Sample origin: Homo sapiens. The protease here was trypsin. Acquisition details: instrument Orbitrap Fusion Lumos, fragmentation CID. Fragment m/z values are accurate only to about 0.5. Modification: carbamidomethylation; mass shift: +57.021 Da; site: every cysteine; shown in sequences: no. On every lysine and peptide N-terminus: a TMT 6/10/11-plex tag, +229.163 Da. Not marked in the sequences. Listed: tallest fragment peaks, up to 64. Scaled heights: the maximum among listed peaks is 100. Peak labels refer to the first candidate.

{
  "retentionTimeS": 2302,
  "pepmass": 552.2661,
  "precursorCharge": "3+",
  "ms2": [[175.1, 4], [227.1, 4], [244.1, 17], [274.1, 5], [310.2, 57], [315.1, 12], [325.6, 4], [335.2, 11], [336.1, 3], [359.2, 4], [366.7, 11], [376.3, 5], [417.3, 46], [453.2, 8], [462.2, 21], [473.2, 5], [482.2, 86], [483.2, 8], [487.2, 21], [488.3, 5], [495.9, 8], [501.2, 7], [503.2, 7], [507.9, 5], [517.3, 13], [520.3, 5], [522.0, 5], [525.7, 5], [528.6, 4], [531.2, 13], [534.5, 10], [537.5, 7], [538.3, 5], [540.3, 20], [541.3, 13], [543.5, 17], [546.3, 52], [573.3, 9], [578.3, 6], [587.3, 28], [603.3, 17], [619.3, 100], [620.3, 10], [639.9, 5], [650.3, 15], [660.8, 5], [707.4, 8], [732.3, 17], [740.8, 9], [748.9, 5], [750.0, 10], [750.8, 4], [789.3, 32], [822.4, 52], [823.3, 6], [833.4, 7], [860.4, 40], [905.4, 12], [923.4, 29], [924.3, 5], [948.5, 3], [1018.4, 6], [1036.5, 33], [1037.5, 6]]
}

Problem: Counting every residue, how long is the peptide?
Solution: Residues: 11.

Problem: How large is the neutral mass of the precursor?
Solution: In daltons, 1653.776, from (m/z − 1.00728) × 3.

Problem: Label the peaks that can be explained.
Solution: 175.1 is y1, 310.2 is y4^2+, 335.2 is y2, 359.2 is b1, 366.7 is y5^2+, 417.3 is y6^2+, 453.2 is b6-H2O^2+, 462.2 is b6^2+, 482.2 is y3, 483.2 is y3 isotope, 487.2 is b2, 488.3 is b2 isotope, 503.2 is y8^2+, 546.3 is precursor-H2O^3+, 578.3 is b8-H2O^2+, 587.3 is b8^2+, 619.3 is y4, 620.3 is y4 isotope, 650.3 is b3, 660.8 is b9^2+, 707.4 is b4, 740.8 is b10^2+, 822.4 is b5, 823.3 is b5 isotope, 833.4 is y6, 905.4 is b6-H2O, 923.4 is b6, 924.3 is b6 isotope, 948.5 is y7, 1018.4 is b7-H2O, 1036.5 is b7, 1037.5 is b7 isotope

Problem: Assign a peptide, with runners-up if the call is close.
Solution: EQYGDTLHFCR
Confidence in the match: secure

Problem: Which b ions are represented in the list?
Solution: b1, b2, b3, b4, b5, b6, b7, b8, b9 and b10.

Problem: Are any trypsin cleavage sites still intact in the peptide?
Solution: Zero missed sites.

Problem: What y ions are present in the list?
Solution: y1, y2, y3, y4, y5, y6, y7 and y8.